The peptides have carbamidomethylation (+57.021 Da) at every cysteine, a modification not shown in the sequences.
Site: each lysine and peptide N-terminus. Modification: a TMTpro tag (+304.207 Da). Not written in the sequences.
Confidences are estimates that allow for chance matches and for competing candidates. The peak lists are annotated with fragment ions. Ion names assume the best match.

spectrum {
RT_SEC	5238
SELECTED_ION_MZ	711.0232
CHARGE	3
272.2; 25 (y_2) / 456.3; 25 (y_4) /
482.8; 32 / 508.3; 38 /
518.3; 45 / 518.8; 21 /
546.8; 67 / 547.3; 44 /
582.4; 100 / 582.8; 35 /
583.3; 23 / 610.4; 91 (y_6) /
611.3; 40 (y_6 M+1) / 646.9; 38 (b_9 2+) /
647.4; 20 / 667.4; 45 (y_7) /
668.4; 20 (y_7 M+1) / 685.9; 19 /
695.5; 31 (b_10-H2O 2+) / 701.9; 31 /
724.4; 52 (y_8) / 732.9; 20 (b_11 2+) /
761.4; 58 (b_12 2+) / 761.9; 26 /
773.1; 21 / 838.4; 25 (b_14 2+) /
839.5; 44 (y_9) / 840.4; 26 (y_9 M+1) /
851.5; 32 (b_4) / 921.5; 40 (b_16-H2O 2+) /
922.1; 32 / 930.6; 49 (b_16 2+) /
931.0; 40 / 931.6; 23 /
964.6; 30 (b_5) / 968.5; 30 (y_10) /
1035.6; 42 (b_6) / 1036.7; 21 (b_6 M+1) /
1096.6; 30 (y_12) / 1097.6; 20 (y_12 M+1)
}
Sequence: WTQMLAGAEDGGPGPSPR (confidence 0.99)
Elemental formula: C86[13C]7H144N24[15N]2O29S
Mass error: -0.5 ppm
Matched intensity: 58%
Cleavages seen: 10 of 17
Observed mass: 2130.048 Da

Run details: The sample comes from Macaca mulatta. Conditions of this sample: run type: fraction series; material: seminal fluid; mixed conditions: pre-THC, moderate THC, heavy THC and post-discontinuation samples plus pooled reference. Enzyme: trypsin. MS instrument: Orbitrap Fusion. Fragment tolerance: 0.5 m/z.